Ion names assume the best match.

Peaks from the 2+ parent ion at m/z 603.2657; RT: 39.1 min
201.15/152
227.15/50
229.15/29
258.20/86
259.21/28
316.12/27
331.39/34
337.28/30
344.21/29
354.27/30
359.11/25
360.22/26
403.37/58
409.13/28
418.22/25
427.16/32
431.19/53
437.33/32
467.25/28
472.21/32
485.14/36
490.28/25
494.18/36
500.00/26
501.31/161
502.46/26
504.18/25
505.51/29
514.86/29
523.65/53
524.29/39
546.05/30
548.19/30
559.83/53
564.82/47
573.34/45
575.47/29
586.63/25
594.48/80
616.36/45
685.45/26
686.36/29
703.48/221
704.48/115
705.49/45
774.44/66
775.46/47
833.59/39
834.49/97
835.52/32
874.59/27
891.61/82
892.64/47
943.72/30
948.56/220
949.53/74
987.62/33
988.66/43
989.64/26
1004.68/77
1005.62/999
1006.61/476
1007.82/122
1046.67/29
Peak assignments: y3 501.31; y4 616.36; y5 703.48; y6 834.49; y7 891.61; y8 948.56; y9 1005.62; b2 201.15; b3 258.20; y5-H2O 685.45; y5-NH3 686.36; y9-H2O 987.62; b5-H2O 354.27; y3 13C 502.46; y5 13C 704.48; y6 13C 835.52; y7 13C 892.64; y8 13C 949.53; y9 13C 1006.61
Ranked matches:
1. SLGGGMSDYYR [high, 99%]
Chemical formula: C51H76N14O18S
Precursor mass error: -1.2 ppm
Share of listed intensity explained: 63%
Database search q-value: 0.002
Measured neutral mass: 1204.517 Da
Peptide ends: one end was not made by the enzyme
Order not fixed by the main ion series: S1-L2, Y9-R11

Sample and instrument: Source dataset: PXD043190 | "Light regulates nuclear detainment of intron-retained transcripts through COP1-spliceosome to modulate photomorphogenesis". The sample under study is from Arabidopsis thaliana. Recorded for this sample: genotype: DCS4 overexpression (Flag tag); treatment: immunoprecipitation bait DCS4 (Flag tag). Protease for the digest: trypsin. The peptide ions were fragmented by HCD; the mass spectrometer was Orbitrap Fusion. Fragment masses are of low resolution, good to about 0.5 m/z.